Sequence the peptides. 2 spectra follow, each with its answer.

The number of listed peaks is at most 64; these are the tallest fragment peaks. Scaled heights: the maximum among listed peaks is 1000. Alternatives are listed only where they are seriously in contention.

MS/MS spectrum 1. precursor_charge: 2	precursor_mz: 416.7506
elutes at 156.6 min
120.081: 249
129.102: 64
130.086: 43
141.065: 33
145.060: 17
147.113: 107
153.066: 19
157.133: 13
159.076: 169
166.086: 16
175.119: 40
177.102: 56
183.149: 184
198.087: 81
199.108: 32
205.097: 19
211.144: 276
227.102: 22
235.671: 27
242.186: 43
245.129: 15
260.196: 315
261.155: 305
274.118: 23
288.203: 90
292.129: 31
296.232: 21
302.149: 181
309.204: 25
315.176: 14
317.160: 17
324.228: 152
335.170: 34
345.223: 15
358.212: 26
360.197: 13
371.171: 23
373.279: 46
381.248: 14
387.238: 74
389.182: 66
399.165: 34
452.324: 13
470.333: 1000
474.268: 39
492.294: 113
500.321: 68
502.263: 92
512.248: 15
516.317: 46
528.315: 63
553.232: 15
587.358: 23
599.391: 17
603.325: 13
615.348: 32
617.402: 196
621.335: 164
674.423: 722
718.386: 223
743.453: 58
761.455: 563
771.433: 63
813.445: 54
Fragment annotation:
- 120.081: immonium F
- 129.102: y1-H2O
- 130.086: y1-NH3
- 141.065: b2-H2O
- 145.060: internal SG
- 147.113: y1
- 159.076: b2
- 177.102: internal GF-CO
- 183.149: internal PI-CO
- 198.087: b3-H2O
- 205.097: internal GF
- 211.144: internal PI
- 235.671: y4^2
- 242.186: y2-H2O
- 245.129: internal FP
- 260.196: y2
- 274.118: internal SGF-H2O
- 292.129: internal SGF
- 302.149: internal GFP
- 309.204: y5^2
- 324.228: internal PII
- 358.212: internal FPI
- 373.279: y3
- 389.182: internal SGFP
- 452.324: y4-H2O
- 470.333: y4
- 617.402: y5
- 674.423: y6
- 761.455: y7
Best hit: ASGFPIIK
Est. probability: 99%
Alternatives: none found

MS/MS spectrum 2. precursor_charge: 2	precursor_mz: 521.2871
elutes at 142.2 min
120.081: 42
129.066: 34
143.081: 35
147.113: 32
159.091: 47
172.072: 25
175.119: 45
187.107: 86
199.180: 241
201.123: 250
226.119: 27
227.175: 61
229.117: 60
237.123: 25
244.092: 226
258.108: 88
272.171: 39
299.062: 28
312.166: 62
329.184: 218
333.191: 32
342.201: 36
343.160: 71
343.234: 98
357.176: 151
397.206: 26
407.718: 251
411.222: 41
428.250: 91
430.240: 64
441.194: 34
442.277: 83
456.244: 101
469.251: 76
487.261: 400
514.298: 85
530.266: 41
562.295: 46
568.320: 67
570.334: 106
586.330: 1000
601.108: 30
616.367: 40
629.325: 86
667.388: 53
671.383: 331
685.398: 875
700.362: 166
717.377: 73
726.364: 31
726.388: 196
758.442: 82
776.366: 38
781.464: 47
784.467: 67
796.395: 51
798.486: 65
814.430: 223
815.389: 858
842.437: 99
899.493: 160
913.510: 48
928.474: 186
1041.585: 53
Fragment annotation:
- 129.066: b2
- 175.119: y1
- 244.092: b3
- 312.166: y3-NH3
- 329.184: a4
- 357.176: b4
- 428.250: a5
- 430.240: y4
- 456.244: b5
- 469.251: y5-H2O
- 487.261: y5
- 568.320: y6-H2O
- 586.330: y6
- 667.388: y7-H2O
- 685.398: y7
- 798.486: y8
- 913.510: y9
Best hit: GADIVVGTPGR
Est. probability: 98%
Alternatives: none found

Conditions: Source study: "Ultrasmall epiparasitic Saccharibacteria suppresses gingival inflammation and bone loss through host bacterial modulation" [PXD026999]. The specimen is from Schaalia odontolytica. Proteolysis: trypsin. Instrument of acquisition: Orbitrap Fusion.